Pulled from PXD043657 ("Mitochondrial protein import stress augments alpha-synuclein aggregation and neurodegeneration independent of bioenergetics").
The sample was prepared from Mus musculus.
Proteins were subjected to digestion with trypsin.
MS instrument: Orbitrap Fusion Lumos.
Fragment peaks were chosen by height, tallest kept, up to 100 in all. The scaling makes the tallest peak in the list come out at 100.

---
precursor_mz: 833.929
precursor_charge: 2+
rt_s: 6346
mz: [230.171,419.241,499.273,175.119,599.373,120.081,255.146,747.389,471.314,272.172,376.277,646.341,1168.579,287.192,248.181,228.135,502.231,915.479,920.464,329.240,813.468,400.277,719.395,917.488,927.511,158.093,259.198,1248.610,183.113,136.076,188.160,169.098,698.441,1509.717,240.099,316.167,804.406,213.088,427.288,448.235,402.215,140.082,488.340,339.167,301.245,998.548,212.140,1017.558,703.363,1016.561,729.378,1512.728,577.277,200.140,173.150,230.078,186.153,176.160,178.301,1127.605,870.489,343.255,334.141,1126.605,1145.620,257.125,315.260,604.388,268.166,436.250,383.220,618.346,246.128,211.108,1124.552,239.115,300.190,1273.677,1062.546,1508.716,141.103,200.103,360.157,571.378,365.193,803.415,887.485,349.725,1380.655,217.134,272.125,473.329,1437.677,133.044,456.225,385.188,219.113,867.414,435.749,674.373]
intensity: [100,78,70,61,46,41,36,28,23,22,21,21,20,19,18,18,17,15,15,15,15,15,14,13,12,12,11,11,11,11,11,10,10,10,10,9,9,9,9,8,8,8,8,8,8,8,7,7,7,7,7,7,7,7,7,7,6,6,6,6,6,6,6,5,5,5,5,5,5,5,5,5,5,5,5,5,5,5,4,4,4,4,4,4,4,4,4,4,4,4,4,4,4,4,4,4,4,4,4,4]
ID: (tmt)-GPDFTPAFADFPR
Posterior probability: 99%
Other possibilities: -
Elemental formula: C76[13C]4H112N17[15N]O21
Intensity explained: 52%
Cleavages seen: 9 of 12
Protein's organism: Mus musculus
Measured neutral mass: 1665.843 Da
Order taken from the database: P2-D3, P6-A7, A9-D10
Ion assignments:
- immonium F, 120.081
- y1-NH3, 158.093
- y1, 175.119
- tag ion, 230.171
- y2-NH3, 255.146
- a1, 259.198
- y2, 272.172
- b1, 287.192
- int. PAF, 316.167
- int. FAD, 334.141
- int. PDF, 360.157
- y3-NH3, 402.215
- y3, 419.241
- b3, 499.273
- int. PAFAD, 502.231
- a4, 618.346
- b4, 646.341
- a5, 719.395
- b5-H2O, 729.378
- b5, 747.389
- a7, 887.485
- b7, 915.479
- y8, 920.464
- b8, 1062.546
- y10, 1168.579
- b10, 1248.610
- y12, 1380.655